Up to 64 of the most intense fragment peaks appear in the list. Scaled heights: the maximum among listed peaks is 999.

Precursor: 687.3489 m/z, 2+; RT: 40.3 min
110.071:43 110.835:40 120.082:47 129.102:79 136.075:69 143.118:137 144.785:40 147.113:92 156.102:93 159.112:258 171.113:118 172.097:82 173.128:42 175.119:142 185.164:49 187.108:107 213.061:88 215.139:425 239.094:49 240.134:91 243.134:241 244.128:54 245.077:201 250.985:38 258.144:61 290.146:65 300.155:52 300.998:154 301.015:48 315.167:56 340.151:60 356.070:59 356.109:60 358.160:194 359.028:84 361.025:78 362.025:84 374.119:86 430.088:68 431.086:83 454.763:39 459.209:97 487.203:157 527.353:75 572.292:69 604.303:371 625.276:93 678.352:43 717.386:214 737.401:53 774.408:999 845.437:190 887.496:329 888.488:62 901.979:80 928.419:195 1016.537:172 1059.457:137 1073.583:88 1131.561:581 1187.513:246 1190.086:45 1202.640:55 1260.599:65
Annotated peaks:
  175.119 y1
  290.146 y2
  604.303 y4
  717.386 y5
  774.408 y6
  887.496 y7
  1016.537 y8
  1131.561 y9
  1260.599 y10
  243.134 b2
  358.160 b3
  487.203 b4
  340.151 b3-H2O
  215.139 a2
  459.209 a4
  143.118 LG-CO internal
  171.113 LG internal
  245.077 ED internal
  300.155 ELG internal
  315.167 NK(+72.02) internal
  356.109 EDE-H2O internal
  374.119 EDE internal
Putative peptide: LEDELGINK(+72.02)DR
Estimated confidence: 0.90
Mods: lactylation on K9
Elemental formula: C57H96N16O23
Matched intensity: 58%
Source protein: Tropomyosin-1 (LOC113209557, A0A6J1SWT5)
Position in protein: 256-266

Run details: Species of origin: Frankliniella sp. BIOUG14947-G11. Recorded for this sample: material: whole insect; extract: anti-lactyllysine immunoaffinity enrichment. The proteins had been digested by trypsin. Peptides were fragmented with HCD and the spectra were recorded on Q Exactive HF.